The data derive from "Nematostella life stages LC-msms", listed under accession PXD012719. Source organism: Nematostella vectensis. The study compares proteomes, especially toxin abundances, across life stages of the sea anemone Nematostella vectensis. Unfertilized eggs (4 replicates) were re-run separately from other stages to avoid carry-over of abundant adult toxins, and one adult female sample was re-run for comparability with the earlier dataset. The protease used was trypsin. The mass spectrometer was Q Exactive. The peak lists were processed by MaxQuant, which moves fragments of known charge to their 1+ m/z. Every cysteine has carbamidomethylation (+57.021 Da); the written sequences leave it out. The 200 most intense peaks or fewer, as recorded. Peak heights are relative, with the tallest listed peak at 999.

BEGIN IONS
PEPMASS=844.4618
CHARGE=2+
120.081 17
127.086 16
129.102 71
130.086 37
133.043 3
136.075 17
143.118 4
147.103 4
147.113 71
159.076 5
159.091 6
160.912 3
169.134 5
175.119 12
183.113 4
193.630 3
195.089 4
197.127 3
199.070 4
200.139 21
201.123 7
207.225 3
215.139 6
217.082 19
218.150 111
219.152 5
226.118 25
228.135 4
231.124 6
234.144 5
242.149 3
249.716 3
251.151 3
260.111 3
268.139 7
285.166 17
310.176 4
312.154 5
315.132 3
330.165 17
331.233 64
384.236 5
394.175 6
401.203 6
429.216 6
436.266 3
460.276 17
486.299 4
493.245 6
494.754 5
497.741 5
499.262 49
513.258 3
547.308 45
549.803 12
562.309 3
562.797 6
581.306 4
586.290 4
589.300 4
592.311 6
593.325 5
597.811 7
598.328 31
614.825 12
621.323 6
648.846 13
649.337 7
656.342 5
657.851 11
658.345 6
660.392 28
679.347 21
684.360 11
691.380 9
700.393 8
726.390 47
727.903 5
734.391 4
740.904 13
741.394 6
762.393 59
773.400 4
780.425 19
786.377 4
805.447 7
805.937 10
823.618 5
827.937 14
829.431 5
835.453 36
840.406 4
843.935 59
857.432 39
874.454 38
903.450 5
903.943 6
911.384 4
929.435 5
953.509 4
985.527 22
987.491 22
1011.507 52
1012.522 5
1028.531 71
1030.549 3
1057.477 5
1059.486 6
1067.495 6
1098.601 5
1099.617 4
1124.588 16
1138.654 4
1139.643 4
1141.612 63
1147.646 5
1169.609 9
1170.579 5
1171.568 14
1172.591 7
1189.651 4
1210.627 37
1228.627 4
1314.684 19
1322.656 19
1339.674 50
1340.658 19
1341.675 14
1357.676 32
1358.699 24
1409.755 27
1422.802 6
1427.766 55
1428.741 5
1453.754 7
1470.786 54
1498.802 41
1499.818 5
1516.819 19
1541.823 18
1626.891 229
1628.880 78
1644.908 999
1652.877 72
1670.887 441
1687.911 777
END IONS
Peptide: QRVDVQMK[+43.0058]LSEIAK
Posterior probability: 0.90
Modifications: carbamylation on K8
Chemical formula: C71H126N22O23S
Intensity explained: 42%
Bonds covered: 13 of 13
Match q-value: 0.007
Species: Nematostella vectensis
Order not fixed by the main ion series: none
Interpreted peaks: 1687.911 = prec, 218.150 = y2, 129.102 = y1-H2O, 1028.531 = b8, 147.113 = y1, 331.233 = y3, 1141.612 = b9, 1470.786 = b12, 1011.507 = b8-NH3, 1339.674 = b11-H2O, 499.262 = b4, 726.390 = b6, 547.308 = y5, 857.432 = b7, 130.086 = y1-NH3, 1210.627 = b10-H2O, 835.453 = prec-H2O++, 1357.676 = b11, 598.328 = b5, 660.392 = y6, 200.139 = y2-H2O, 679.347 = b11++, 780.425 = y13++, 1340.658 = b11-NH3, 1541.823 = b13, 460.276 = y4, 330.165 = int. LSE, 285.166 = b2, 1124.588 = b9-NH3, 614.825 = b10++, 268.139 = b2-NH3, 1453.754 = b12-NH3, 201.123 = y2-NH3, 401.203 = int. SEIA, 562.797 = b9-NH3++, 429.216 = b7++, 219.152 = y2 13C, 829.431 = a7, 384.236 = b3, 312.154 = int. LSE-H2O, 840.406 = b7-NH3, 1189.651 = y10, 581.306 = b5-NH3, 562.309 = b9-H2O++